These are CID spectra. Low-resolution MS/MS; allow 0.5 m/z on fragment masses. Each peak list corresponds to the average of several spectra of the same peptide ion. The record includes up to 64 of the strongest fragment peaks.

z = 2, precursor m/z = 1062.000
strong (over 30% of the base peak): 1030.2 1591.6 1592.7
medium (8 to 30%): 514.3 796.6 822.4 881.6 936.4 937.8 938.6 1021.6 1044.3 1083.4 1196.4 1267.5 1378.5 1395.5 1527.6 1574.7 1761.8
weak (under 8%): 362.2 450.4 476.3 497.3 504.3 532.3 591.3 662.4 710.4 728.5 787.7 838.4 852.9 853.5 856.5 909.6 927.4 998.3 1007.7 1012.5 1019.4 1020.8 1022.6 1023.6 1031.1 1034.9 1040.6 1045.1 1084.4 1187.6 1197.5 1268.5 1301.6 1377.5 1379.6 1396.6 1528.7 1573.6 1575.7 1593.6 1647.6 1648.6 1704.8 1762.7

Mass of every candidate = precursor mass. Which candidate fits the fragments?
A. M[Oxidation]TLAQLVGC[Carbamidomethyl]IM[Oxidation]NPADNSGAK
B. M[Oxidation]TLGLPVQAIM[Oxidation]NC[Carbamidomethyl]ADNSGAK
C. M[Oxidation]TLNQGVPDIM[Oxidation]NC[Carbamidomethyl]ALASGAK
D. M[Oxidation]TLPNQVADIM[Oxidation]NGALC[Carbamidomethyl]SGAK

B fits best. Per candidate, the matched b and y ions number 9 for A, 25 for B, 6 for C and 5 for D.

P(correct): 99%
Marked peaks:
1591.6: y15
1592.7: y15 isotope
796.6: y15^2
1267.5: y12
936.4: y9
1395.5: y13
1083.4: y10
1196.4: y11
514.3: b5-H2O
937.8: y18^2
1761.8: y17 or b16
1378.5: y13-NH3
881.6: y17^2
1574.7: y15-NH3
822.4: y8
1268.5: y12 isotope
476.3: y5
1396.6: y13 isotope
1647.6: b15
1040.6: b10
1197.5: y11 isotope
1084.4: y10 isotope
852.9: y16^2
591.3: y6
662.4: y7
532.3: b5
1379.6: y13-NH3 isotope
710.4: b7-H2O
1575.7: y15-NH3 isotope
1648.6: b15 isotope
1187.6: b11
1012.5: a10
927.4: b9
909.6: b9-H2O
504.3: a5
728.5: b7
1573.6: y15-H2O
1704.8: y16
856.5: b8
1377.5: y13-H2O
838.4: b8-H2O
1301.6: b12